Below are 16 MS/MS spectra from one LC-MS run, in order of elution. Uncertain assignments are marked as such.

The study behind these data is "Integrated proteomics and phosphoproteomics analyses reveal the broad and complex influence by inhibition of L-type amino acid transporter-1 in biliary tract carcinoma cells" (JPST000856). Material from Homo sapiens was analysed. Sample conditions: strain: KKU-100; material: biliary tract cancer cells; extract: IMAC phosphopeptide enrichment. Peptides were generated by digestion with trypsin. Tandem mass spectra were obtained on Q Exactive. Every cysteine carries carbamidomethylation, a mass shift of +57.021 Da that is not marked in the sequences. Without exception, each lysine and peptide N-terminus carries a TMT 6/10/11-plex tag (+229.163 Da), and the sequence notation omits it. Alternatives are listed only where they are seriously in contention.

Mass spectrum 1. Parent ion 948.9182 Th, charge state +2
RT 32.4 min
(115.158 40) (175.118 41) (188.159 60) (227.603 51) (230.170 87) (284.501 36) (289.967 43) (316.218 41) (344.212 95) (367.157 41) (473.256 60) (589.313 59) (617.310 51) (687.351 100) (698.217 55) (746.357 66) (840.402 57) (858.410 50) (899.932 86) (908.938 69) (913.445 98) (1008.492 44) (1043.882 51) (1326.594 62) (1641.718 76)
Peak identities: 175.118 = y1 +R, 687.351 = y6, 913.445 = y8 +PE, 344.212 = b1 +N, 473.256 = b2 +E, 617.310 = b4 +GS, 746.357 = b5 +E, 1326.594 = y13-H3PO4, 316.218 = a1, 589.313 = a4, 899.932 = precursor-H3PO4^2+, 230.170 = whole tag
Shortlist:
  NEGSES[Phospho]APEGQAQQR | 98%
Elemental formula: C69[13C]4H119N23[15N]O33P
Precursor mass error: +0.3 ppm
Bond coverage: 7 of 14
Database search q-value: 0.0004

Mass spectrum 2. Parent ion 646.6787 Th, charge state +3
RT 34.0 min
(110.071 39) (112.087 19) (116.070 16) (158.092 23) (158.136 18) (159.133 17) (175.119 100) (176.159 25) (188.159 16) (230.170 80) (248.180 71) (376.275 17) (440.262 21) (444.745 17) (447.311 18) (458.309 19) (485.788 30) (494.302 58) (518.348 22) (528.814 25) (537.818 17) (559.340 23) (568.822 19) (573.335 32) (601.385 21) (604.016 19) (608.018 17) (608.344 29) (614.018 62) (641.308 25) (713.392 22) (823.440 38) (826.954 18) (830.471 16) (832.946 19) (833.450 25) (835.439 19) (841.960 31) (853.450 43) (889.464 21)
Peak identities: 175.119 = y1 +R, 713.392 = y7, 494.302 = b4^2+, 158.092 = y1-NH3, 853.450 = y9-H3PO4, 485.788 = b4-NH3^2+, 528.814 = b5-H3PO4^2+, 614.018 = precursor-H3PO4^3+, 112.087 = R-NH3 immonium, 230.170 = whole tag
Shortlist:
  KREDS[Phospho]APPSSVAR | 55%
  KREDSAPPS[Phospho]SVAR | 20%
  KREDSAPPSS[Phospho]VAR | 15%

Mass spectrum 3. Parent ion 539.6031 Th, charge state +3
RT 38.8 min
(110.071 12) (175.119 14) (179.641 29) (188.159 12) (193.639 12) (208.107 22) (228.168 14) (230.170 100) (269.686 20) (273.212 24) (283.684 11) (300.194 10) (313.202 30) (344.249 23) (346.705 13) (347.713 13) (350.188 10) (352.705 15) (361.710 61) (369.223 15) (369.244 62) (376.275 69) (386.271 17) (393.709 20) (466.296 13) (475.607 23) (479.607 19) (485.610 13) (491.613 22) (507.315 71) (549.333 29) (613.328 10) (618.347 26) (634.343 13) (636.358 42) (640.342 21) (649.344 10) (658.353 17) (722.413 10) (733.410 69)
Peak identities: 376.275 = y1 +K, 507.315 = y2 +M, 636.358 = y3 +E, 733.410 = y4 +P, 386.271 = b1 +R, 193.639 = b1^2+, 618.347 = y3-H2O, 466.296 = b2-NH3, 613.328 = b3-NH3, 393.709 = b5-H3PO4^2+, 230.170 = whole tag
Shortlist:
  RPM[Oxidation]SS[Phospho]PEMK | 55%
  RPM[Oxidation]S[Phospho]SPEMK | 40%

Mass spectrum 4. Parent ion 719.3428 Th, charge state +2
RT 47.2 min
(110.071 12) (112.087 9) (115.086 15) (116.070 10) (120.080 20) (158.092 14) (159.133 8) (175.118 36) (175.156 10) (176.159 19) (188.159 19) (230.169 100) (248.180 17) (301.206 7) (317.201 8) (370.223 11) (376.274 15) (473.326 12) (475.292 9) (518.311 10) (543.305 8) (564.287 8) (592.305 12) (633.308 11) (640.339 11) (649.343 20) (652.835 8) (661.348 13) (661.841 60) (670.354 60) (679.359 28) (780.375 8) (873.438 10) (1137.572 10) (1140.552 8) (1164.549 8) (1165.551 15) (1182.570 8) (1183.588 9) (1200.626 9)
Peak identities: 175.118 = y1 +R, 564.287 = y6, 317.201 = b1 +S, 158.092 = y1-NH3, 633.308 = y7-H3PO4, 780.375 = y8-H3PO4, 543.305 = b3-NH3, 670.354 = precursor-H3PO4^2+, 112.087 = R-NH3 immonium, 120.080 = F immonium, 230.169 = whole tag
Shortlist:
  SSRFS[Phospho]GGFGAR | 98%
Elemental formula: C56[13C]4H94N18[15N]O20P
Precursor mass error: -3.8 ppm
Bond coverage: 3 of 10

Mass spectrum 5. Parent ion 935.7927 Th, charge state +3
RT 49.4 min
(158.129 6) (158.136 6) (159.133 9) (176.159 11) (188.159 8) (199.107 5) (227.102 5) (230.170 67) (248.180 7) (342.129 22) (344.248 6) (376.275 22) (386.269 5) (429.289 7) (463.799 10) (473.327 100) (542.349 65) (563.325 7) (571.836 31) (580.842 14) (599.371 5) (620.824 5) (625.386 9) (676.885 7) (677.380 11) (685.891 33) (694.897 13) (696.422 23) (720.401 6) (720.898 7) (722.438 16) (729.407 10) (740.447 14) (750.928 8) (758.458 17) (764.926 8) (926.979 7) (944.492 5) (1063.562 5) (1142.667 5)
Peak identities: 376.275 = y1 +K, 473.327 = y2 +P, 386.269 = b1 +R, 429.289 = b3^2+ +KN, 620.824 = b6^2+ +S[Phospho]TD, 542.349 = y3-H3PO4, 740.447 = y5-H3PO4, 463.799 = b4-H3PO4^2+, 1142.667 = b6-H3PO4, 571.836 = b6-H3PO4^2+, 685.891 = b8-H3PO4^2+, 729.407 = b9-H3PO4^2+, 764.926 = b10-H3PO4^2+, 199.107 = int. PT, 227.102 = int. PE, 342.129 = int. PED, 230.170 = whole tag
Shortlist:
  RKNS[Phospho]TDLDSAPEDPTS[Phospho]PK | 85%
  RKNST[Phospho]DLDSAPEDPTS[Phospho]PK | 5%
  RKNS[Phospho]TDLDSAPEDPT[Phospho]SPK | 5%
Elemental formula: C104[13C]12H194N27[15N]3O45P2
Precursor mass error: -1.4 ppm
Bond coverage: 5 of 17

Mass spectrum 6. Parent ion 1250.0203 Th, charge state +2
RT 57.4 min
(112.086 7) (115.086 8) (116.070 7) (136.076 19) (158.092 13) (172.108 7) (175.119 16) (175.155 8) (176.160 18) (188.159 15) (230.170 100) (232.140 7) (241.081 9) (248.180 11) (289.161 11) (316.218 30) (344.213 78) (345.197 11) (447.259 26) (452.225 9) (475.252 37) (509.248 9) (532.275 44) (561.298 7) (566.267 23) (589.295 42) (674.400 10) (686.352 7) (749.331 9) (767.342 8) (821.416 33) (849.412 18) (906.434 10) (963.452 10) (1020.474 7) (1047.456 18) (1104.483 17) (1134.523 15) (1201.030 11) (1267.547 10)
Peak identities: 175.119 = y1 +R, 232.140 = y2 +G, 289.161 = y3 +G, 452.225 = y4 +Y, 509.248 = y5 +G, 566.267 = y6 +G, 767.342 = y9 +GGS, 344.213 = b1 +N, 475.252 = b2 +M, 532.275 = b3 +G, 589.295 = b4 +G, 686.352 = b5 +P, 849.412 = b6 +Y, 906.434 = b7 +G, 963.452 = b8 +G, 1020.474 = b9 +G, 1134.523 = b10 +N, 158.092 = y1-NH3, 749.331 = y9-H2O, 1047.456 = y13-H3PO4, 1104.483 = y14-H3PO4, 1267.547 = y15-H3PO4, 316.218 = a1, 447.259 = a2, 561.298 = a4, 821.416 = a6, 1201.030 = precursor-H3PO4^2+, 112.086 = R-NH3 immonium, 136.076 = Y immonium, 230.170 = whole tag
Shortlist:
  NMGGPYGGGNYGPGGS[Phospho]GGSGGYGGR | 65%
  NMGGPYGGGNYGPGGSGGS[Phospho]GGYGGR | 35%

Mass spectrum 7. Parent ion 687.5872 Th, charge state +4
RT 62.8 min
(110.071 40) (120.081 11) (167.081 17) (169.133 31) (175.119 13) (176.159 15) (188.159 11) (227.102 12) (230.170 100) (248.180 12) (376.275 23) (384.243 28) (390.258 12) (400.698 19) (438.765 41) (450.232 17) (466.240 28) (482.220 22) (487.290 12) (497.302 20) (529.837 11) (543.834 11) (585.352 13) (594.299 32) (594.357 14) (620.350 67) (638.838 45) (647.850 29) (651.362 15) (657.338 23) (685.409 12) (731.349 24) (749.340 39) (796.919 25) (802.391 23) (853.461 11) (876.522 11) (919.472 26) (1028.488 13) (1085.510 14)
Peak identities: 175.119 = y1 +R, 466.240 = y4 +GFS, 594.299 = y5 +Q, 802.391 = y7 +AH, 1028.488 = y9 +PE, 1085.510 = y10 +G, 497.302 = b2-NH3, 594.357 = b3-NH3, 876.522 = b6-H3PO4, 438.765 = b6-H3PO4^2+, 487.290 = b7-H3PO4^2+, 543.834 = b8-H3PO4^2+, 110.071 = H immonium, 120.081 = F immonium, 230.170 = whole tag
Shortlist:
  RQPPVS[Phospho]PLTLS[Phospho]PGPEAHQGFSR | 75%
  RQPPVS[Phospho]PLT[Phospho]LSPGPEAHQGFSR | 15%

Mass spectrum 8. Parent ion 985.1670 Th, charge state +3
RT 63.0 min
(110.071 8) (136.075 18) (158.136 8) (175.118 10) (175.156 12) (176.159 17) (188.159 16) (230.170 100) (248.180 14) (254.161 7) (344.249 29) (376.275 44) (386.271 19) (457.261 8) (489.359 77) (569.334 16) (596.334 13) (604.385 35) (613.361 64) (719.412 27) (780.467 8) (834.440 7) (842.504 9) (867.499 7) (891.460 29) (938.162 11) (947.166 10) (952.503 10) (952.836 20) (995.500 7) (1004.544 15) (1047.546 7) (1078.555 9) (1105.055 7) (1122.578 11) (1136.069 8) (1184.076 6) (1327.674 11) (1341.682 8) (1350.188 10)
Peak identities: 376.275 = y1 +K, 489.359 = y2 +L, 604.385 = y3 +D, 719.412 = y4 +D, 834.440 = y5 +D, 891.460 = y6 +G, 1004.544 = y7 +L, 386.271 = b1 +R, 613.361 = b4-H2O, 867.499 = b6-NH3, 1184.076 = b21-H3PO4^2+, 952.503 = precursor-H3PO4^3+, 254.161 = int. PR, 136.075 = Y immonium, 230.170 = whole tag, 952.836 = precursor-H3PO4^3+ M+1
Shortlist:
  RGTSPRPPEGGLGYS[Phospho]QLGDDDLK | 50%
  RGTS[Phospho]PRPPEGGLGYSQLGDDDLK | 35%

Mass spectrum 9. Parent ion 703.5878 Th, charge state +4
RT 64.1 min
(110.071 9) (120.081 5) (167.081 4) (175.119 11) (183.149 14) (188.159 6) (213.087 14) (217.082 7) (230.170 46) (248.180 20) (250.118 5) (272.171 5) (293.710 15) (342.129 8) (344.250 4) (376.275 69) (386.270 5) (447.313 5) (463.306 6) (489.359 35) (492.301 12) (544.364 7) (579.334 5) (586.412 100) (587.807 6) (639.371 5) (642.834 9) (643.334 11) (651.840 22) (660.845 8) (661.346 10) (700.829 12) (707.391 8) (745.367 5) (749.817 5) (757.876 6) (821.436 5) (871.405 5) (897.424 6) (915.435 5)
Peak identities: 376.275 = y1 +K, 489.359 = y2 +L, 586.412 = y3 +P, 293.710 = y3^2+, 386.270 = b1 +R, 749.817 = b10^2+, 700.829 = b10-H3PO4^2+, 213.087 = int. DP, 217.082 = int. ES, 342.129 = int. PDE, 120.081 = F immonium, 230.170 = whole tag
Shortlist:
  RVSRSSFS[Phospho]S[Phospho]DPDESEGIPLK | 15%
  RVS[Phospho]RSSFS[Phospho]SDPDESEGIPLK | 10%
  RVSRSS[Phospho]FS[Phospho]SDPDESEGIPLK | 10%
  RVSRS[Phospho]SFS[Phospho]SDPDESEGIPLK | 10%

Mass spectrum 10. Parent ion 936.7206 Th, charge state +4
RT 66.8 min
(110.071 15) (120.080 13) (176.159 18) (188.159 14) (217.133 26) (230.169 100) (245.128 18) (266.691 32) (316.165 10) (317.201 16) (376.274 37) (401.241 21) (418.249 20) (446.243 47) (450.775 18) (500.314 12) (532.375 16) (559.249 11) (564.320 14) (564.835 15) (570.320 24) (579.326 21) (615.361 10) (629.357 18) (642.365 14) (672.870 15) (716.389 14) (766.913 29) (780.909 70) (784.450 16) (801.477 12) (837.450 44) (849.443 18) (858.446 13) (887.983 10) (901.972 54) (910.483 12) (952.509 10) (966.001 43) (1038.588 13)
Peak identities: 376.274 = y1 +K, 532.375 = y2 +R, 266.691 = y2^2+, 801.477 = y5 +GPD, 401.241 = y5^2+, 450.775 = y6^2+ +V, 317.201 = b1 +S, 446.243 = b2 +E, 642.365 = b4 +PV, 500.314 = b5^2+ +K, 564.835 = b6^2+ +E, 629.357 = b7^2+ +E, 672.870 = b8^2+ +S, 716.389 = b9^2+ +S, 780.909 = b10^2+ +E, 837.450 = b11^2+ +L, 901.972 = b12^2+ +E, 966.001 = b13^2+ +Q, 784.450 = y5-NH3, 579.326 = y9-H3PO4^2+, 858.446 = y14-H3PO4^2+, 418.249 = a2, 217.133 = int. PF-CO, 245.128 = int. PF, 316.165 = int. PFA, 559.249 = int. PFAQD, 120.080 = F immonium, 230.169 = whole tag
Shortlist:
  SEPVKEESSELEQPFAQDTS[Phospho]SVGPDRK | 35%
  SEPVKEESSELEQPFAQDT[Phospho]SSVGPDRK | 30%
  SEPVKEESSELEQPFAQDTSS[Phospho]VGPDRK | 30%

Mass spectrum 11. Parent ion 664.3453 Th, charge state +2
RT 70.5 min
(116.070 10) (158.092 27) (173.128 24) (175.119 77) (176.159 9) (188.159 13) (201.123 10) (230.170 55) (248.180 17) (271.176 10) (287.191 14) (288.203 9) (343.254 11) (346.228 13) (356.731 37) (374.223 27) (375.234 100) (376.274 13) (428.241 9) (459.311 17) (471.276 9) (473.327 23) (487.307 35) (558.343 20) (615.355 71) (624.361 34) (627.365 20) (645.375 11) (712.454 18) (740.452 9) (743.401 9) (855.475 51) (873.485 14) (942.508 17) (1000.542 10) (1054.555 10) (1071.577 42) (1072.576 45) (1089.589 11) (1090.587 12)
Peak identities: 175.119 = y1 +R, 288.203 = y2 +L, 375.234 = y3 +S, 287.191 = b1 +G, 374.223 = b2 +S, 487.307 = b3 +L, 558.343 = b4 +A, 158.092 = y1-NH3, 271.176 = y2-NH3, 743.401 = y7-H3PO4, 627.365 = b5-H3PO4, 740.452 = b6-H3PO4, 855.475 = b7-H3PO4, 942.508 = b8-H3PO4, 346.228 = a2, 459.311 = a3, 615.355 = precursor-H3PO4^2+, 173.128 = int. SL-CO, 201.123 = int. SL, 230.170 = whole tag
Shortlist:
  GSLAS[Phospho]LDSLR | 95%
Elemental formula: C50[13C]4H96N14[15N]O21P
Precursor mass error: +1.0 ppm
Bond coverage: 7 of 9
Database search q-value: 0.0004

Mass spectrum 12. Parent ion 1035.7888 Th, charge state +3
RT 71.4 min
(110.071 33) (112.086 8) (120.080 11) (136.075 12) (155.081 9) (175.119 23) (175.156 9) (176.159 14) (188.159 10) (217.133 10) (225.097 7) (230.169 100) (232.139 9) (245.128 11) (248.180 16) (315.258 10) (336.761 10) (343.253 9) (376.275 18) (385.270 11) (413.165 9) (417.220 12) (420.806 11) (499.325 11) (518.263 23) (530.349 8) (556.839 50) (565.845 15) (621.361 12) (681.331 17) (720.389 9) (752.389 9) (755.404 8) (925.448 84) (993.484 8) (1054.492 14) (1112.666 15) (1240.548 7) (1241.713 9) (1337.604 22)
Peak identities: 175.119 = y1 +R, 232.139 = y2 +G, 417.220 = y4 +GQ, 518.263 = y5 +T, 681.331 = y6 +Y, 925.448 = y8 +PF, 1054.492 = y9 +E, 1240.548 = y11 +GE, 1337.604 = y12 +P, 343.253 = b1 +L, 385.270 = b3-H3PO4^2+, 499.325 = b5-H3PO4^2+, 1112.666 = b6-H3PO4, 556.839 = b6-H3PO4^2+, 1241.713 = b7-H3PO4, 621.361 = b7-H3PO4^2+, 752.389 = b9-H3PO4^2+, 315.258 = a1, 155.081 = int. PG, 217.133 = int. PF-CO, 245.128 = int. PF, 413.165 = int. PGEE, 112.086 = R-NH3 immonium, 120.080 = F immonium, 136.075 = Y immonium, 230.169 = whole tag
Shortlist:
  LKS[Phospho]VEDEM[Oxidation]DS[Phospho]PGEEPFYTGQGR | 99%
Elemental formula: C121[13C]8H201N29[15N]2O51P2S
Precursor mass error: -1.5 ppm
Bond coverage: 10 of 21
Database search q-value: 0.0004

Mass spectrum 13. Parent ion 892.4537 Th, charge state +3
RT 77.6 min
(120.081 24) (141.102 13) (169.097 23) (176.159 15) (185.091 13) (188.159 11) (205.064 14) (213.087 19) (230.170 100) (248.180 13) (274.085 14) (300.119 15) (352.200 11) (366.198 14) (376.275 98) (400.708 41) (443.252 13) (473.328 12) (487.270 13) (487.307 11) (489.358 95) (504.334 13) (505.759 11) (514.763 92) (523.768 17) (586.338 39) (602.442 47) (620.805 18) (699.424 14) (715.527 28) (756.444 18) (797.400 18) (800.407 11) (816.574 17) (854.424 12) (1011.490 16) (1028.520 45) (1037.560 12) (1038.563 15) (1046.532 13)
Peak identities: 376.275 = y1 +K, 489.358 = y2 +L, 602.442 = y3 +I, 715.527 = y4 +L, 816.574 = y5 +T, 366.198 = b4^2+, 800.407 = b5-H3PO4, 400.708 = b5-H3PO4^2+, 1028.520 = b7-H3PO4, 514.763 = b7-H3PO4^2+, 620.805 = b9-H3PO4^2+, 185.091 = int. DP-CO, 213.087 = int. DP, 300.119 = int. PDS, 230.170 = whole tag
Shortlist:
  ERSES[Phospho]LDPDSSMDTTLILK | 85%
Elemental formula: C104[13C]8H190N25[15N]2O43PS
Precursor mass error: +8.0 ppm
Bond coverage: 6 of 18

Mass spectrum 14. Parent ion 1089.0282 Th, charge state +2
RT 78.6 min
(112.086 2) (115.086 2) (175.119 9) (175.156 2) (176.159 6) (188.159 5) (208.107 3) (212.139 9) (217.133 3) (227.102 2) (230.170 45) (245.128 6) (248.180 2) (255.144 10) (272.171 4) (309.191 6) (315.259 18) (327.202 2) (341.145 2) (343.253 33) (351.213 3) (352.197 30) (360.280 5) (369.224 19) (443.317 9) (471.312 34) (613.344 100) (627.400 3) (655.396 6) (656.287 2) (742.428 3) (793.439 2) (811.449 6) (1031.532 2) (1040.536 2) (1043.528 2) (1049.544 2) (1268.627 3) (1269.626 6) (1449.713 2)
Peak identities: 175.119 = y1 +R, 272.171 = y2 +P, 369.224 = y3 +P, 613.344 = y5 +PF, 1268.627 = y11, 343.253 = b1 +L, 471.312 = b2 +Q, 655.396 = b4 +PS, 742.428 = b5 +S, 255.144 = y2-NH3, 351.213 = y3-H2O, 352.197 = y3-NH3, 811.449 = b6-H3PO4, 315.259 = a1, 443.317 = a2, 627.400 = a4, 217.133 = int. PF-CO, 227.102 = int. PE, 245.128 = int. PF, 341.145 = int. PEN, 656.287 = int. PENSLD, 112.086 = R-NH3 immonium, 230.170 = whole tag
Shortlist:
  LQPSSS[Phospho]PENSLDPFPPR | 98%
Elemental formula: C90[13C]4H147N23[15N]O33P
Precursor mass error: +0.6 ppm
Bond coverage: 9 of 16
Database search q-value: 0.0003

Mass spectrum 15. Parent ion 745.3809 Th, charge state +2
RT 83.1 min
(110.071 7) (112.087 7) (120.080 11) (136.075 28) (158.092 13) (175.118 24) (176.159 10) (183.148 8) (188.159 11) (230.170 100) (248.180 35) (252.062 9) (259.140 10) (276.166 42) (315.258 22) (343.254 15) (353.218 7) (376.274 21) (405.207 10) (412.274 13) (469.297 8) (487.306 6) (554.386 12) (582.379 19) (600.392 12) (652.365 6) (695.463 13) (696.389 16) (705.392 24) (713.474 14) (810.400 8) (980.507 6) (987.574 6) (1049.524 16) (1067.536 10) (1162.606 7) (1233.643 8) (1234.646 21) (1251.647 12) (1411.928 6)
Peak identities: 175.118 = y1 +R, 276.166 = y2 +T, 405.207 = y3 +E, 810.400 = y6 +IYE, 980.507 = y8 +GL, 343.254 = b1 +I, 158.092 = y1-NH3, 259.140 = y2-NH3, 1049.524 = y9-H3PO4, 412.274 = b2-H3PO4, 469.297 = b3-H3PO4, 582.379 = b4-H3PO4, 695.463 = b5-H3PO4, 987.574 = b7-H3PO4, 1067.536 = b7-H2O, 315.258 = a1, 696.389 = precursor-H3PO4^2+, 112.087 = R-NH3 immonium, 136.075 = Y immonium, 230.170 = whole tag
Shortlist:
  IS[Phospho]GLIYEETR | 99%
Elemental formula: C60[13C]4H106N14[15N]O23P
Precursor mass error: +3.0 ppm
Bond coverage: 6 of 9
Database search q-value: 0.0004

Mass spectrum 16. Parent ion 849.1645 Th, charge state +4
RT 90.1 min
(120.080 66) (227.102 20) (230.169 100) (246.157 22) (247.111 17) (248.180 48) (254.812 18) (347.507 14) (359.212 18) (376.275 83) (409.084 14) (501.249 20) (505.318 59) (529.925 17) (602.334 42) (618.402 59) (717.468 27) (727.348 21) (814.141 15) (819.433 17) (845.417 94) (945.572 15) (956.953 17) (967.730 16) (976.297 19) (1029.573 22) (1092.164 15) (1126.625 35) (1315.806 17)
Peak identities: 376.275 = y1 +K, 505.318 = y2 +E, 618.402 = y3 +L, 717.468 = y4 +V, 945.572 = y6 +EV, 359.212 = b1 +E, 602.334 = b4 +SGV, 845.417 = b7 +AGD, 230.169 = whole tag
Shortlist:
  ESGVAGDPWKEET[Phospho]DT[Phospho]DLEVVLEK | 90%
Elemental formula: C134[13C]12H234N29[15N]3O55P2
Precursor mass error: +0.1 ppm
Bond coverage: 8 of 22
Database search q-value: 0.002